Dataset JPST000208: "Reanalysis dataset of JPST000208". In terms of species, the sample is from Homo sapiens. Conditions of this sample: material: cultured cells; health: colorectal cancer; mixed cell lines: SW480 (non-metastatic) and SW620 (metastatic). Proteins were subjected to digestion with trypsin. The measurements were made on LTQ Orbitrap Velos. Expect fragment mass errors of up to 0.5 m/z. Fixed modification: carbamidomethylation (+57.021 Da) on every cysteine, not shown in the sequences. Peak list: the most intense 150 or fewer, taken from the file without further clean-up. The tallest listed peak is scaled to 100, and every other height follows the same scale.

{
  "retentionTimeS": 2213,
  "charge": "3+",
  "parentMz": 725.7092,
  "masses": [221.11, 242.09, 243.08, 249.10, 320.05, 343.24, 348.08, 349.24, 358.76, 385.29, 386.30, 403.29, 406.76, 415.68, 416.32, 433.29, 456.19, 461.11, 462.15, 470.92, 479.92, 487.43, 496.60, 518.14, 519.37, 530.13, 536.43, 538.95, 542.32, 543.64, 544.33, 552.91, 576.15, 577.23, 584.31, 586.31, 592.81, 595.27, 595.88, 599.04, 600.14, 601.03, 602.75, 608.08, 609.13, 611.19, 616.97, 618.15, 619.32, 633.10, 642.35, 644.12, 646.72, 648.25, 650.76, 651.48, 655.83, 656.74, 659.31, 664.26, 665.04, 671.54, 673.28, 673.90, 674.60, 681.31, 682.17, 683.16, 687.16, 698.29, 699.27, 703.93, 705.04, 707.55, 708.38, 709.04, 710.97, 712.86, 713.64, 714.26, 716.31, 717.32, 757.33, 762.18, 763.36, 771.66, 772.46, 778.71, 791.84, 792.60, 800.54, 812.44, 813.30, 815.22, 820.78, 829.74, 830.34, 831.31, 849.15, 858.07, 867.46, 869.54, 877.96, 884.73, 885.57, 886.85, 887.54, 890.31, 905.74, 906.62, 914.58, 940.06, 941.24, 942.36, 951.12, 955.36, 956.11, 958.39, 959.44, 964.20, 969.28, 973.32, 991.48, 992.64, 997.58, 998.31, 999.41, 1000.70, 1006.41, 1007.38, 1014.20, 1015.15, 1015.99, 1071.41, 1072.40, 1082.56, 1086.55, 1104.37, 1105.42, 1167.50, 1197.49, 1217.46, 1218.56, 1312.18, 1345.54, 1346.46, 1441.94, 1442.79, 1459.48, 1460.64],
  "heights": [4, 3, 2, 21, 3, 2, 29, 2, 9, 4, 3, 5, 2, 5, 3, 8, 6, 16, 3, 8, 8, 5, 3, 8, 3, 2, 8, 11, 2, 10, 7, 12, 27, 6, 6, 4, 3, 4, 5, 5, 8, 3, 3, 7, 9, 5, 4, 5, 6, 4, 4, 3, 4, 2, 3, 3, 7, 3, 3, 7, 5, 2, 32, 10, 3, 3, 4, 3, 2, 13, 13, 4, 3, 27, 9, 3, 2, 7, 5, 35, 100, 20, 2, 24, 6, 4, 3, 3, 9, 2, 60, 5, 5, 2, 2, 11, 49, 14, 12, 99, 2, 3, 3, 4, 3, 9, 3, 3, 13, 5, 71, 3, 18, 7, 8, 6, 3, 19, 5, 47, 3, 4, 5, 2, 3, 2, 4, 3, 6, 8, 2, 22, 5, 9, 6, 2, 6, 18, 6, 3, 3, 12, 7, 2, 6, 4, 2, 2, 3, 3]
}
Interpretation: [-17.0265]-QHVIDGEKTIIQNPTDQQK, 0.99
Monoisotopic mass: 2174.0968 Da | Intensity explained: 67% | Bond coverage: 14 of 18 | From protein: Proliferation-associated protein 2G4 (PA2G4, Q9UQ80) | Species: Homo sapiens | Measured neutral mass: 2174.106 Da
Ion assignments: b_2 249.10; a_3 320.05; b_3 348.08; y_6++ 358.76; b_4 461.11; b_4 13C 462.15; y_8++ 479.92; y_4 518.14; y_9++ 536.43; b_10-H2O++ 543.64; b_10++ 552.91; b_5 576.15; b_5 13C 577.23; b_11++ 609.13; b_12++ 673.28; y_6-H2O or y_12-H2O++ 698.29; y_6-NH3 699.27; y_12++ 707.55; y_6 716.31; y_6 13C 717.32; b_7 762.18; b_7 13C 763.36; y_14-NH3++ or y_14-H2O++ 791.84; y_14++ 800.54; b_15++ 829.74; y_7 830.34; y_7 13C 831.31; y_15++ 858.07; b_16++ 886.85; b_8 890.31; y_16++ 914.58; y_8-NH3 941.24; y_8-NH3 13C 942.36; y_8 958.39; y_8 13C 959.44; y_17++ 964.20; b_9 991.48; b_9 13C 992.64; b_18++ 1015.15; y_9 1071.41; y_9 13C 1072.40; b_10 1104.37; b_10 13C 1105.42; b_11 1217.46; b_11 13C 1218.56; b_12 1345.54; b_12 13C 1346.46